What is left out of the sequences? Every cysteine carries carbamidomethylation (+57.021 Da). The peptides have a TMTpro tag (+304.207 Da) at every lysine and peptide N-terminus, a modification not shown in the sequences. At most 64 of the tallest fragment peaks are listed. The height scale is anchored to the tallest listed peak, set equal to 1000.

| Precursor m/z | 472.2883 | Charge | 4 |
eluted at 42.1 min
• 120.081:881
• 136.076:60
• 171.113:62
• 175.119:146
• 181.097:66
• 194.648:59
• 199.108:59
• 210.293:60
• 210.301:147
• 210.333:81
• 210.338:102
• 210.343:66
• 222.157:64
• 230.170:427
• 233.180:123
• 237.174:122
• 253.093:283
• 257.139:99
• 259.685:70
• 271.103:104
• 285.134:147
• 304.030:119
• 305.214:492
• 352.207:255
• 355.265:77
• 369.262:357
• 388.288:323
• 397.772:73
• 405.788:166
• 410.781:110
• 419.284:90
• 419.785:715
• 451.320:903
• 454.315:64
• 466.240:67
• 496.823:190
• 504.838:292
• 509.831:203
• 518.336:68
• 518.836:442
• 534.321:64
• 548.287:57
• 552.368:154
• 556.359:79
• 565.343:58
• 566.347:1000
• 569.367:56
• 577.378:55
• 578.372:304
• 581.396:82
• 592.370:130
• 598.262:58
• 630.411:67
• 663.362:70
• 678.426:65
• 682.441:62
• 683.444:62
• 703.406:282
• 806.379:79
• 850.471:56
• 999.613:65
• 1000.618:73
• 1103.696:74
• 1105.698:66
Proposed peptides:
* KTPTFHDK [0.99]
Modified residues: only the fixed ones | Formula: C68[13C]21H143N15[15N]6O22 | Precursor mass error: -0.1 ppm | Share of listed intensity explained: 58% | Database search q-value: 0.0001 | Protein match: Cytochrome c oxidase subunit 7B, mitochondrial (Cox7b, P80431) | Position in protein: 29-36 | Observed mass: 1885.124 Da
Assigned peaks: 566.347 (y2); 451.320 (y1); 120.081 (imm F); 419.785 (b2^2); 305.214 (tag ion); 518.836 (b4^2); 369.262 (b1^2); 253.093 (internal-HD); 703.406 (y3); 352.207 (y3^2); 509.831 (b4-H2O^2); 285.134 (internal-FH); 592.370 (b5^2); 410.781 (b2-H2O^2); 257.139 (internal-FH-CO); 181.097 (internal-TP-H2O); 171.113 (internal-TP-CO); 199.108 (internal-TP); 598.262 (internal-PTFHD); 850.471 (y4)

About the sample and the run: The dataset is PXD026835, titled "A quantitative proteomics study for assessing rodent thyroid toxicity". Species: Rattus norvegicus. Sample conditions: strain: Wistar (RjHan:WI), male; material: liver; fraction: 2. Enzymatic digestion was performed using trypsin. Fragmentation was carried out by HCD, with Q Exactive HF as the instrument.